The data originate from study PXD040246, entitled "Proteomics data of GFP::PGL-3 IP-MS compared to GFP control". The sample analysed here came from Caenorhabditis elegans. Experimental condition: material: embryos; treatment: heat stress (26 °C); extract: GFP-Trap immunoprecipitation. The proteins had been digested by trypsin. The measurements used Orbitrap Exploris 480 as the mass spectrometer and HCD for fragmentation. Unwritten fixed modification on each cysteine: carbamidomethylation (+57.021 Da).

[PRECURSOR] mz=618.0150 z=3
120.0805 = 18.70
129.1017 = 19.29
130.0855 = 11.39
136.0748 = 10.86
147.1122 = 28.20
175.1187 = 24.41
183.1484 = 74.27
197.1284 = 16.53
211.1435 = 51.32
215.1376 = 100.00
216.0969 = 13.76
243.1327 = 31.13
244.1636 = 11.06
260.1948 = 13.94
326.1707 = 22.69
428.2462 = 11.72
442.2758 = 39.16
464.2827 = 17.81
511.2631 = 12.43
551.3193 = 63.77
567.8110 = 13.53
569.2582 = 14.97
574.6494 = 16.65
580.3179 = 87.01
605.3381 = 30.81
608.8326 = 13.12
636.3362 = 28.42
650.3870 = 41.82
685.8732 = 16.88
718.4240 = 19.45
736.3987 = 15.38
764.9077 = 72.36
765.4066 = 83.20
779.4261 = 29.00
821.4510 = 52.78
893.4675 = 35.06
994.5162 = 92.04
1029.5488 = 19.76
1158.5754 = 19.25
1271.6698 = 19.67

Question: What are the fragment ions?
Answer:
| m/z | ion |
|---|---|
| 175.1187 | y(1) |
| 442.2758 | y(4) |
| 605.3381 | y(5) |
| 718.4240 | y(6) |
| 428.2462 | y(7)^2 |
| 1029.5488 | y(9) |
| 1158.5754 | y(10) |
| 1271.6698 | y(11) |
| 636.3362 | y(11)^2 |
| 685.8732 | y(12)^2 |
| 736.3987 | y(13)^2 |
| 764.9077 | y(14)^2 |
| 821.4510 | y(15)^2 |
| 580.3179 | y(16)^3 |
| 211.1435 | b(2) |
| 567.8110 | b(11)^2 |
| 464.2827 | b(5)-18 |
| 183.1484 | a(2) |
| 215.1376 | int. IE-28 |
| 243.1327 | int. IE |
| 511.2631 | int. HLYP |
| 136.0748 | immonium Y |
| 765.4066 | y(14)^2+i |

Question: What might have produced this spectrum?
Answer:
1. LPLGTVIESSHLYPAVR (near certain, 99%)